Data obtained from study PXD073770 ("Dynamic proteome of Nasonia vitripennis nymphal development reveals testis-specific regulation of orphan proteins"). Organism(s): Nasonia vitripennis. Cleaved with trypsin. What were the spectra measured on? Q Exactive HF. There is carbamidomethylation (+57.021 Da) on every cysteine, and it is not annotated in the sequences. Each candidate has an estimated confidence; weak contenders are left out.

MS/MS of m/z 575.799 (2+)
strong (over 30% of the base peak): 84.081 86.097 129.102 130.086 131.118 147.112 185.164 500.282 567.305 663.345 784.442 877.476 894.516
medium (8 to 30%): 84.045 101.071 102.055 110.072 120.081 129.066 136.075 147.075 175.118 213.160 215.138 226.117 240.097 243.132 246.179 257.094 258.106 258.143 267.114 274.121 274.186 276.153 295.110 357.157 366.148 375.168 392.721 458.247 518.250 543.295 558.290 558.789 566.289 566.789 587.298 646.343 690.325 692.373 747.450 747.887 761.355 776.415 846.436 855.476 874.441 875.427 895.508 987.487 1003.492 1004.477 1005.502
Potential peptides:
#1 LCTIYPQQK	almost certain, 99%
Mods: only the fixed ones
Molecular formula: C51H83N13O15S
Calculated monoisotopic mass: 1149.5852 Da
Bond coverage: 5 of 8
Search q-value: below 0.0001
Measured neutral mass: 1149.583 Da
Residues whose order the peaks leave open: L1-C2, P6-Q8
Marked peaks: 84.045 [imm. Q-NH3] | 84.081 [imm. K-NH3] | 86.097 [imm. L/I] | 101.071 [imm. Q] | 129.102 [y1-H2O] | 130.086 [y1-NH3] | 136.075 [imm. Y] | 147.112 [y1] | 258.143 [y2-NH3] | 274.121 [b2] | 357.157 [b3-H2O] | 375.168 [b3] | 500.282 [y4] | 566.789 [precursor-H2O++] | 663.345 [y5] | 877.476 [y7] | 1004.477 [b8]